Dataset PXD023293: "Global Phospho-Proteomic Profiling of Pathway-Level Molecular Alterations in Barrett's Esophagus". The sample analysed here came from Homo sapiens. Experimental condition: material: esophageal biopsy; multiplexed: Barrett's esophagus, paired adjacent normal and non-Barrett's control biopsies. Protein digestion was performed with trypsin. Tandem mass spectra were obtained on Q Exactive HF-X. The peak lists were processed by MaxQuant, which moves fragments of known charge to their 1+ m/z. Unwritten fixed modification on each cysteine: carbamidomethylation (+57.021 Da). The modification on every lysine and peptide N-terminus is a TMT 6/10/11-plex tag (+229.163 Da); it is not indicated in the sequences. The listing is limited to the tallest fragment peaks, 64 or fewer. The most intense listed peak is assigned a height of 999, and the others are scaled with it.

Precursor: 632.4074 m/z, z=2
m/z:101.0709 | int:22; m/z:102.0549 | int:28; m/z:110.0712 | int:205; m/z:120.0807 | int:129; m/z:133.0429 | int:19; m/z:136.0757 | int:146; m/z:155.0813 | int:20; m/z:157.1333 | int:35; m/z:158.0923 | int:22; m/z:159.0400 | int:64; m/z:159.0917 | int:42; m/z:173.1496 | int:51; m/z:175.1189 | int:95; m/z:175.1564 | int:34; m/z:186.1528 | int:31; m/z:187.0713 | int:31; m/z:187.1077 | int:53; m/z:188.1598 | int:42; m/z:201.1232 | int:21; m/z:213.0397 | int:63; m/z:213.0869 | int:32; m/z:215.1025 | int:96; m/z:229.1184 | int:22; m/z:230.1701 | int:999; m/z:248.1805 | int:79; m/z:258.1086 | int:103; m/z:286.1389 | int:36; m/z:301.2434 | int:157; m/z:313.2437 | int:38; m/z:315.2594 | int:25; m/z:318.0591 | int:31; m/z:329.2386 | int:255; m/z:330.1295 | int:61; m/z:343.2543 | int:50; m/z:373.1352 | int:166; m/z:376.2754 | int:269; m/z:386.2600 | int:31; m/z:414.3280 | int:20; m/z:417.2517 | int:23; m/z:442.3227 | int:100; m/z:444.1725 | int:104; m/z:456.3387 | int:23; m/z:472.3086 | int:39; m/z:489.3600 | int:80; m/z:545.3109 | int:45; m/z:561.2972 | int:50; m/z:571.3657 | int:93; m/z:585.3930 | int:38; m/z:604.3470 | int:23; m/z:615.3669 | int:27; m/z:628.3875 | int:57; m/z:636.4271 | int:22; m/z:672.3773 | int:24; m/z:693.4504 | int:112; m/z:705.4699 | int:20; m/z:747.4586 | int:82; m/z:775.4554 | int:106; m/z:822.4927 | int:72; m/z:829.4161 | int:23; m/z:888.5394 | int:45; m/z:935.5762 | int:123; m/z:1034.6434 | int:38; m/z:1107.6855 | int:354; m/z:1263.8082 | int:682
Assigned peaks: y1 +K = 376.2754; y2 +I = 489.3600; y3 +F = 636.4271; y4 +G = 693.4504; y5 +E = 822.4927; y6 +L = 935.5762; b1 +V = 329.2386; b2 +L = 442.3227; b3 +E = 571.3657; b4 +G = 628.3875; b5 +F = 775.4554; b6 +I = 888.5394; a1 = 301.2434; a2 = 414.3280; a5 = 747.4586; precursor = 1263.8082; imm(E) = 102.0549; imm(F) = 120.0807; whole tag = 230.1701
Sequence: VLEGFIK (confidence 0.99)
Precursor mass error: -0.1 ppm; Matched intensity: 57%; Cleavages seen: 6 of 6; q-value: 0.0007; From protein: Protein disulfide isomerase CRELD1 (CRELD1, Q96HD1); Position in protein: 412-418; Protein's organism: Homo sapiens; Measured neutral mass: 1262.800 Da; Residues the ladder does not order: none